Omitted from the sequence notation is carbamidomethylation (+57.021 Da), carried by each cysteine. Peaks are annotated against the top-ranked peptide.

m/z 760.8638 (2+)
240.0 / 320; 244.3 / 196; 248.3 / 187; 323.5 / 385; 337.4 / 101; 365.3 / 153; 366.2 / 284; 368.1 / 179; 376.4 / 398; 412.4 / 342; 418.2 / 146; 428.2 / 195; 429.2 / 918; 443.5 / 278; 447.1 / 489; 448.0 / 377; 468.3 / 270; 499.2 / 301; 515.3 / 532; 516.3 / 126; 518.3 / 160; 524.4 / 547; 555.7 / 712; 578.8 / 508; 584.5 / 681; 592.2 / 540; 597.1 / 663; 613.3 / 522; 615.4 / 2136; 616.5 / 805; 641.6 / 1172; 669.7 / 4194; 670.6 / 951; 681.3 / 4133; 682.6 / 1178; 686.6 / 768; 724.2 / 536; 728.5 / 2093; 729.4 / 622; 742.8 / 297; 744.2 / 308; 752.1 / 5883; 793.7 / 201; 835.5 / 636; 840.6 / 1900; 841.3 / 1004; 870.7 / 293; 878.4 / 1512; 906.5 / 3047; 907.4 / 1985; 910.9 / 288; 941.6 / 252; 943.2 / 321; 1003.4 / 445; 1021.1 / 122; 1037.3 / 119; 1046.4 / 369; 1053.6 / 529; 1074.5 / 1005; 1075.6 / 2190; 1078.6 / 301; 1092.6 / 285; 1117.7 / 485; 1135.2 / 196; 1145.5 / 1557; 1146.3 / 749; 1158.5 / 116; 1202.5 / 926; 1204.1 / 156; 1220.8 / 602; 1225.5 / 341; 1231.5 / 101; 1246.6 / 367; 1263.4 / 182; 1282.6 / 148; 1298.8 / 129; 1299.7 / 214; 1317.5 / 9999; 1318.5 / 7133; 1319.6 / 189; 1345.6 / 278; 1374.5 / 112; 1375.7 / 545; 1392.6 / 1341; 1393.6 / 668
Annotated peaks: 376.4 = y4, 447.1 = y5 +A, 518.3 = y6 +A, 615.4 = y7 +P, 840.6 = y10 +PGA, 1053.6 = y12 +GR, 584.5 = y14 2+ +GG, 641.6 = y16 2+ +GG, 669.7 = y17 2+ +G, 240.0 = b3 +AE(-h2o)G, 468.3 = b7, 681.3 = b9 +GR, 835.5 = b11 +PG, 906.5 = b12 +A, 1003.4 = b13 +P, 1074.5 = b14 +A, 1145.5 = b15 +A, 1202.5 = b16 +G, 1317.5 = b17 +D, 429.2 = y5-H2O, 1092.6 = y13-H2O, 1299.7 = b17-H2O, 878.4 = a12, 752.1 = parent-H2O 2+, 616.5 = y7 isotope, 907.4 = b12 isotope, 1146.3 = b15 isotope, 1318.5 = b17 isotope
Likeliest peptide: AE(-h2o)GGGGGGRPGAPAAGDGK (90%)
Formula: C61H97N23O23 | Calculated mass: 1519.7128 Da | Bonds covered: 12 of 18 | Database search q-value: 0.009 | Source protein: Heterogeneous nuclear ribonucleoprotein U (HNRNPU, Q00839) | Location: 216-234 | Taxon: Homo sapiens | Precursor neutral mass: 1519.713 Da | Residues the ladder does not order: A1-E2, G8-R9, P10-G11, G18-K19

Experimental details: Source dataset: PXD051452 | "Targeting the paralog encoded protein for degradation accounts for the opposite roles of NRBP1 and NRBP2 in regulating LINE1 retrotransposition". The sample was taken from Homo sapiens. Sample details: strain: MCF-7; material: cells; extract: immunoprecipitate, in-gel trypsin digest. Digest: trypsin. Fragment m/z values are accurate only to about 0.5.